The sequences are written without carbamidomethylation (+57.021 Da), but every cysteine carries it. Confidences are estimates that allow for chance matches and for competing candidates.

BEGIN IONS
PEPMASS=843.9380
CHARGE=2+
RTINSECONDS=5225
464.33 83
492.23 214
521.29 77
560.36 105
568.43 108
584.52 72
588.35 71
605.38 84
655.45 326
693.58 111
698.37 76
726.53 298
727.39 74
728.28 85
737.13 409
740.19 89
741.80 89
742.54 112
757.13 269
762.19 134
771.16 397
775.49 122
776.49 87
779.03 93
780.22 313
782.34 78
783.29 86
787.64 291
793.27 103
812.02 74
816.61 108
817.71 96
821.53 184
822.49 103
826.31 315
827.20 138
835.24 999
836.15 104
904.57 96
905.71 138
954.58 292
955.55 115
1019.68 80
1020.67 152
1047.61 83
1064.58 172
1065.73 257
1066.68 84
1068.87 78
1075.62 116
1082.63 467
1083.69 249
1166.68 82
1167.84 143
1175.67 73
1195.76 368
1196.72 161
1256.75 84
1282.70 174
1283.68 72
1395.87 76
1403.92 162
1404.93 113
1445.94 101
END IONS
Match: ITNYIQDLASHFHK
Reliability: very high
Modified residues: none | Formula: C77H115N21O22 | Calculated monoisotopic mass: 1685.8526 Da | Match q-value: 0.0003 | From protein: Arginine--tRNA ligase (argS, A6QER9) | Precursor neutral mass: 1685.861 Da
Peak identities: 464.33 is a4, 492.23 is b4, 568.43 is y4, 588.35 is b5-NH3, 605.38 is b5, 655.45 is y5, 726.53 is y6, 727.39 is y6 isotope, 737.13 is y12²⁺, 771.16 is b13²⁺, 787.64 is y13²⁺, 821.53 is y7-H2O, 835.24 is prec-H2O²⁺, 954.58 is y8, 955.55 is y8 isotope, 1082.63 is y9, 1083.69 is y9 isotope, 1195.76 is y10, 1196.72 is y10 isotope, 1256.75 is b11, 1403.92 is b12, 1404.93 is b12 isotope

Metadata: Sample from Staphylococcus aureus subsp. aureus str. Newman. Sample conditions: strain: Newman; material: cells; medium: chemically defined medium without methionine; treatment: methionine addition after methionine deprivation; dose: 10 mM methionine; time: 240 min after methionine addition; method: Orbitrap Elite, label-free. Enzymatic digestion was performed using trypsin. Ion dissociation was performed by CID. MS2 resolution: low (0.5 m/z tolerance).